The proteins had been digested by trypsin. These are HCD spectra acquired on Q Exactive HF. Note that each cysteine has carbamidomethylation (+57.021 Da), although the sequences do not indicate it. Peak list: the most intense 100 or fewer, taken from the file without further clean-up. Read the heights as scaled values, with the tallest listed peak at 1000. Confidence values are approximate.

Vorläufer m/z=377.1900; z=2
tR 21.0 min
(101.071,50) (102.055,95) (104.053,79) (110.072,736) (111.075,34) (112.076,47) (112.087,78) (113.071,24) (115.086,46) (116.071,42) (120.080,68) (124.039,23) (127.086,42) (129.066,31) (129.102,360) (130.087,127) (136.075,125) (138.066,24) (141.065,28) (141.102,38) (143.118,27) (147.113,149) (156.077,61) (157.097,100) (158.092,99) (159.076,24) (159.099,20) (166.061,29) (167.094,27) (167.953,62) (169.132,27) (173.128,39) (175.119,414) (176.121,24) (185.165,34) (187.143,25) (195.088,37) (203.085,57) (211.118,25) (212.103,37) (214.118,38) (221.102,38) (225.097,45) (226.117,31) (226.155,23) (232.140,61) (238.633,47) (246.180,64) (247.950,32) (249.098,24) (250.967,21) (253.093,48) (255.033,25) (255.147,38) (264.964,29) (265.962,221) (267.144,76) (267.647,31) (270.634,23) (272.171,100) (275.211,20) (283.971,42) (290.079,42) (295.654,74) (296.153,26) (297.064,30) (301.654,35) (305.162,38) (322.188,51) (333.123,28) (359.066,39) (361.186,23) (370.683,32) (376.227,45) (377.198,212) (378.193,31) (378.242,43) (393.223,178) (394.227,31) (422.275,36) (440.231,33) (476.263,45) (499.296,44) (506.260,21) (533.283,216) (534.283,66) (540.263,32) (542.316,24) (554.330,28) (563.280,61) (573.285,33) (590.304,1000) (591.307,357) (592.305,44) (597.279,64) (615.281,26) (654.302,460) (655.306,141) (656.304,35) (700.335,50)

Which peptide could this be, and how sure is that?
VGGM[Oxidation]AFR
Match confidence: 0.99

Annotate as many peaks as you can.
590.304 = y6-CH4SO, 654.302 = y6, 175.119 = y1, 129.102 = a2, 591.307 = y6-CH4SO iso1, 533.283 = y5-CH4SO, 393.223 = y3, 655.306 = y6 iso1, 157.097 = b2, 158.092 = y1-NH3, 104.053 = imm. M, 112.087 = imm. R-NH3, 120.080 = imm. F, 534.283 = y5-CH4SO iso1, 597.279 = y5, 322.188 = y2, 238.633 = y4-CH4SO^2, 476.263 = y4-CH4SO, 592.305 = y6-CH4SO iso2, 305.162 = y2-NH3, 214.118 = b3, 656.304 = y6 iso2, 540.263 = y4, 394.227 = y3 iso1, 333.123 = int. GGM[Oxidation]A, 176.121 = y1 iso1, 270.634 = y4^2

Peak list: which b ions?
b2 and b3.

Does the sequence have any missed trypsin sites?
None.

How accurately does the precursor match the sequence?
Since the calculated m/z is 377.1892, the error works out to +2.0 ppm.